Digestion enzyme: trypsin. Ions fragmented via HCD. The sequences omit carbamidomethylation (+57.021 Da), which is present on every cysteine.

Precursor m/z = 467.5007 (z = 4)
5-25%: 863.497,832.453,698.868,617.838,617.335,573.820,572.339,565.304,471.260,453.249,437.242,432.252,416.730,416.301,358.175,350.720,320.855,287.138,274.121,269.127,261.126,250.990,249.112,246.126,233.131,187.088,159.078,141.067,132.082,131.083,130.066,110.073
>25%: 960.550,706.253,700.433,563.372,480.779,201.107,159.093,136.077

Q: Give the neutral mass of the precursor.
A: Computed: 1865.974 Da. Method: (m/z − 1.00728) × 4.

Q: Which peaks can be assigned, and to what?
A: 110.073 [imm(H)] | 131.083 [a2] | 136.077 [imm(Y)] | 141.067 [b2-H2O] | 159.078 [b2] | 159.093 [imm(W)] | 233.131 [int. PY-CO] | 246.126 [int. SW-CO] | 261.126 [int. PY] | 269.127 [b3-H2O] | 274.121 [int. SW] | 287.138 [b3] | 320.855 [y7^3+] | 350.720 [y5^2+] | 358.175 [b4] | 416.301 [y3] | 432.252 [y6^2+] | 453.249 [b5-H2O] | 471.260 [b5] | 480.779 [y7^2+] | 563.372 [y4] | 565.304 [y8-NH3^2+] | 573.820 [y8^2+] | 617.335 [y9^2+] | 617.838 [y9^2+ iso1] | 698.868 [y10^2+] | 700.433 [y5] | 863.497 [y6] | 960.550 [y7]

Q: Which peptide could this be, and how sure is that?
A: GTQALYSWPYHFLRK
ID confidence: 99%

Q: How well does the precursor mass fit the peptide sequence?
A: +8.6 ppm, based on a calculated m/z of 467.4967.

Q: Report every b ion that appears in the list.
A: b2, b3, b4 and b5.